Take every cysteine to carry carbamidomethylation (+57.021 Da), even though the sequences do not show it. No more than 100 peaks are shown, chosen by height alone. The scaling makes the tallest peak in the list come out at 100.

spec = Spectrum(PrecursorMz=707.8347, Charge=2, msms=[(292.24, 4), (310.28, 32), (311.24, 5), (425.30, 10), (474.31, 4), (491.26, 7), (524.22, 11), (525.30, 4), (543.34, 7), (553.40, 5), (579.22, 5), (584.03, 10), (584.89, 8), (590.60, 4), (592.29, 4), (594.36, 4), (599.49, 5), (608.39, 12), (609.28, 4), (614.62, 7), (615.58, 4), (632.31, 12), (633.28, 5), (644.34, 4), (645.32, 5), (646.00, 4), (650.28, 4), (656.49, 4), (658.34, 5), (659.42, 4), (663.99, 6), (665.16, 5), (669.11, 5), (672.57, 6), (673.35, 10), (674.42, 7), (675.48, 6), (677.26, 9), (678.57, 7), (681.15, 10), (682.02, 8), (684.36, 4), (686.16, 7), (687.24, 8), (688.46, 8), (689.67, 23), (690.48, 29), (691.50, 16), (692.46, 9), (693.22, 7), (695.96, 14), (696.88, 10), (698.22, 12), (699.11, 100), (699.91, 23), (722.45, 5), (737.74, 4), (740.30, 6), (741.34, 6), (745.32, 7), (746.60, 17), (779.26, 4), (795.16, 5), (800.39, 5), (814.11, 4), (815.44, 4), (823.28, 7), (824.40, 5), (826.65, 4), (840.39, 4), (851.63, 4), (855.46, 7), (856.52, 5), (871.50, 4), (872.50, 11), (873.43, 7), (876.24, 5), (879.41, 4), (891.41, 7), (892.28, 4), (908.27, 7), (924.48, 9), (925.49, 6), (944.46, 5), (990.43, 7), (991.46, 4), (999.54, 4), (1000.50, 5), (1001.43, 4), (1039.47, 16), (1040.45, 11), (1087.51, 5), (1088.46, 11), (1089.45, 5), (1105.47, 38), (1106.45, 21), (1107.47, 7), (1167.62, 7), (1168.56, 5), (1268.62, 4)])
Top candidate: CSKDTLWVDYK
How sure: 99%
Runners-up: none
Modifications: only the fixed ones
Formula: C63H95N15O20S
Share of listed intensity explained: 38%
Measured neutral mass: 1413.655 Da
Marked peaks:
310.28	y2
425.30	y3
524.22	y4
924.48	y7
1039.47	y8
1167.62	y9
491.26	b4
592.29	b5
891.41	b7
990.43	b8
1105.47	b9
1268.62	b10
687.24	b6-18
1087.51	b9-18
1088.46	b9-17
699.11	precursor-18^2
525.30	y4 iso1
892.28	b7 iso1
925.49	y7 iso1
991.46	b8 iso1
1040.45	y8 iso1
1089.45	b9-17 iso1
1106.45	b9 iso1
1168.56	y9 iso1

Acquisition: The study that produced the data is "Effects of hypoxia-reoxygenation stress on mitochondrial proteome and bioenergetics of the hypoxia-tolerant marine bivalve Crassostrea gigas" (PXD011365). The sample material stems from Magallana gigas. The peptides result from digestion with trypsin. Low-resolution MS/MS; allow 0.5 m/z on fragment masses.